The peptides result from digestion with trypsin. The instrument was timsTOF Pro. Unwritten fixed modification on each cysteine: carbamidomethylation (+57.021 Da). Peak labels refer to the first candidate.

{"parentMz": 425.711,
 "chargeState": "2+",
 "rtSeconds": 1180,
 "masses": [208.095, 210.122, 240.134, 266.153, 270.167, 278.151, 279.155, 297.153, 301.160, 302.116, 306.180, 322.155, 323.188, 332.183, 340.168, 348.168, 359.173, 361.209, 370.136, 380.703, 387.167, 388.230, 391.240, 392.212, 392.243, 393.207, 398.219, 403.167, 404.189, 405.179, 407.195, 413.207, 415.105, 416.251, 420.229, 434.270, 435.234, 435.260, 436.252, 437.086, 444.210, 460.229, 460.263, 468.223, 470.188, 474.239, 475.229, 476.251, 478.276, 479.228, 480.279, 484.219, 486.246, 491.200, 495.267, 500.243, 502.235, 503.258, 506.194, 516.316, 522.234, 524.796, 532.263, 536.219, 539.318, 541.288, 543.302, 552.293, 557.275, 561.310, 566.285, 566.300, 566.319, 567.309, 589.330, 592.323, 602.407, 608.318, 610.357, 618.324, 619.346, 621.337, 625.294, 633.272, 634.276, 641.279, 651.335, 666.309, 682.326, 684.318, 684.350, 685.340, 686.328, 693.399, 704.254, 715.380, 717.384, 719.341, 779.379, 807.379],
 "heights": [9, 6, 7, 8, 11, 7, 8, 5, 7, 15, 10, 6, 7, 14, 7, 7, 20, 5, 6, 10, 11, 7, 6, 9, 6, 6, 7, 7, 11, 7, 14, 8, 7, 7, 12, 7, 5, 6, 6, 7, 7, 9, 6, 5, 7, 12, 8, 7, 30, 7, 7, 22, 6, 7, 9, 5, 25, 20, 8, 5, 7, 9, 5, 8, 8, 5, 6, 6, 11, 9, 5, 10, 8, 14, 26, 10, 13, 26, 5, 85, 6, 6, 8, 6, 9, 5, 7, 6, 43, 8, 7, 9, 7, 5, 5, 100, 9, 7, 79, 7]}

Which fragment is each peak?
278.151 y(2)
391.240 y(3)
460.263 y(4)-H2O
478.276 y(4)
561.310 y(5)-CH4SO
618.324 y(6)-CH4SO
625.294 y(5)
682.326 y(6)
715.380 y(7)-CH4SO
779.379 y(7)

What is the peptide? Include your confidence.
* APGM[+15.9949]SLMK (strong, 95%)

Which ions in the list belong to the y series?
y2, y3, y4, y5, y6 and y7.

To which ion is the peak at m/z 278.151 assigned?
For m/z 278.151, the assignment is y(2): the last 2 residues (MK), charge 1+.

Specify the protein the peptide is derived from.
Quinol cytochrome oxidase polypeptide I (qoxB, A0A0H3C8Y3), residues 225 to 232.

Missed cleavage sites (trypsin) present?
No missed cleavages.